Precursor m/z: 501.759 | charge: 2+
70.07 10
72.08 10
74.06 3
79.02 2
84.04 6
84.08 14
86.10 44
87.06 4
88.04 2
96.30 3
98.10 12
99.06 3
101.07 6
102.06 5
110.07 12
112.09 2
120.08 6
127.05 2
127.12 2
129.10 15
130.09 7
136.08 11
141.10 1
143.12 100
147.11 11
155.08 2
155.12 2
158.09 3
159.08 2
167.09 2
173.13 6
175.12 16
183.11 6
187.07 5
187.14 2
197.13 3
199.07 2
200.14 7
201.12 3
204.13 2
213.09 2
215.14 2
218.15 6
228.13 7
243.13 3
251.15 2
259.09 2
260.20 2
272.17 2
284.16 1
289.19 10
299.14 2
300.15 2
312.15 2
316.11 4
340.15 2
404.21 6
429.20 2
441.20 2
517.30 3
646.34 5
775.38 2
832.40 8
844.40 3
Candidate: [+57.0215]-LGEELDAAK
Reliability: 0.90
Lower-ranked matches: nothing close
Modified residues: carbamidomethylation on the N-terminus; Monoisotopic mass: 1001.5029 Da; Share of listed intensity explained: 65%; Bond coverage: 8 of 8; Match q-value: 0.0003; Source protein: Serine--tRNA ligase (serS, P0A8L3)
Fragment assignments: 147.11 y1, 218.15 y2, 289.19 y3, 404.21 y4, 517.30 y5, 646.34 y6, 775.38 y7, 832.40 y8, 228.13 b2, 129.10 y1-H2O, 130.09 y1-NH3, 201.12 y2-NH3, 143.12 a1, 200.14 a2, 159.08 int. GE-CO, 187.07 int. GE, 215.14 int. EL-CO, 243.13 int. EL, 259.09 int. EE, 300.15 int. LDA, 316.11 int. GEE, 429.20 int. GEEL, 84.04 immonium E-H2O, 84.08 immonium K-NH3, 86.10 immonium L/I, 88.04 immonium D, 102.06 immonium E

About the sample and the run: Origin (species): Escherichia coli. The digesting enzyme was trypsin. The instrument was Q Exactive, and the fragmentation method was HCD.